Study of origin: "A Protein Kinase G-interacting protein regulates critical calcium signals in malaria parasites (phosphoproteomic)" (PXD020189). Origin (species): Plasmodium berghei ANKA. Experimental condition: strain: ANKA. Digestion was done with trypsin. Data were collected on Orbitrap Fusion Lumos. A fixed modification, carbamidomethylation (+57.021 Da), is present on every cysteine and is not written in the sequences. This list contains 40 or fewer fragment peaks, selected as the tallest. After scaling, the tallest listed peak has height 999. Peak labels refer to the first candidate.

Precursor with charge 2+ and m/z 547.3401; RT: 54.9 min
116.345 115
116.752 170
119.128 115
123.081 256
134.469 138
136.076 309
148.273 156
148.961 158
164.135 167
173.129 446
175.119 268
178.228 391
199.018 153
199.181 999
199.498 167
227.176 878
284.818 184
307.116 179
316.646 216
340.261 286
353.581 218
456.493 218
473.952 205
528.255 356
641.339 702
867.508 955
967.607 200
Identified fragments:
ion	m/z
y1	175.119
a2	199.181
b2	227.176
b3	340.261
y4	528.255
y5	641.339
y7	867.508
Candidates, best first: {"LILILSEHR": "secure, 99%"}
PTMs: none
Elemental formula: C50H88N14O13
Calculated monoisotopic mass: 1092.6655 Da
Share of listed intensity explained: 52%
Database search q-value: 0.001
Organism: Plasmodium berghei
Neutral mass: 1092.666 Da